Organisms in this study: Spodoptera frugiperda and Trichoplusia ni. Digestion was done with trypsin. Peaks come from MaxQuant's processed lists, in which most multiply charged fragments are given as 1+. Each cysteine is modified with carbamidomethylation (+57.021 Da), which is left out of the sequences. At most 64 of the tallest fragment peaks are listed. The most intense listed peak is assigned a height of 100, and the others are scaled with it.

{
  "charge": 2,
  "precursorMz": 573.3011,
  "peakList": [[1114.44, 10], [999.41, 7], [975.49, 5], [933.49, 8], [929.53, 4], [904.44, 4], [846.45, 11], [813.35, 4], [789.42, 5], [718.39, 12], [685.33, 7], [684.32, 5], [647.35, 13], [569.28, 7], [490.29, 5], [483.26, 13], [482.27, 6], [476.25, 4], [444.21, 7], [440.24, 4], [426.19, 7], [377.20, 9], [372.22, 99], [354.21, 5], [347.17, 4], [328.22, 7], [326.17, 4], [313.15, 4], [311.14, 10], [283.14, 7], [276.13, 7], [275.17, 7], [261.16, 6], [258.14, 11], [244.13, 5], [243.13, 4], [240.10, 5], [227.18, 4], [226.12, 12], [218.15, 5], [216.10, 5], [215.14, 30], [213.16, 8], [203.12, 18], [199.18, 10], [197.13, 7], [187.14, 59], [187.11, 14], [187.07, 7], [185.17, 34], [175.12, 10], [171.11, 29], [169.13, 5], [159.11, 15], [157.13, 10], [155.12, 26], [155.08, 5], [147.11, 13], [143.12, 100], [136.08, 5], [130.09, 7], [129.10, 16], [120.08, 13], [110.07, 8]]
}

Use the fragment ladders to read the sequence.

The 2+ precursor at m/z 573.3011 corresponds to a neutral mass of 1144.588 Da.

Series: y; read from: C-terminus; start: water plus a proton (19.018):
y1 147.11: +128.09 = K
y2 218.15: +71.04 = A
y3 275.17: +57.02 = G
y4 372.22: +97.05 = P
y6 647.35: +275.13 = a gap that fits F + Q, or K + M(+15.99) (order open)
y7 718.39: +71.04 = A
y8 789.42: +71.03 = A
y9 846.45: +57.03 = G
y10 975.49: +129.04 = E
Remaining mass between the last y ion and MH+: 170.10 = a gap that fits A + V, or G + L/I (order open)

The steps fix [170.10 Da]EGAA[275.13 Da]PGAK, where a mass stands for residues that they leave open.

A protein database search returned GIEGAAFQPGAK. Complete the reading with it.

170.10: GI, 170.106 by calculation
275.13: FQ, 275.127 by calculation
Its calculated mass is 1144.588 Da, and the precursor gives 1144.588.

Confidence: 0.99
Peak identities: immonium F at 120.08, y1-18 at 129.10, y1-17 at 130.09, a2 at 143.12, y1 at 147.11, internal-PG at 155.08, b2 at 171.11, internal-EG at 187.07, internal-IE-28 at 215.14, y2 at 218.15, internal-QP at 226.12, internal-IE at 243.13, y3-17 at 258.14, y3 at 275.17, internal-FQ at 276.13, internal-QPG at 283.14, internal-AFQ at 347.17, y4-18 at 354.21, y4 at 372.22, y5-17 at 483.26, y6 at 647.35, y7 at 718.39, y8 at 789.42, y9 at 846.45, y10 at 975.49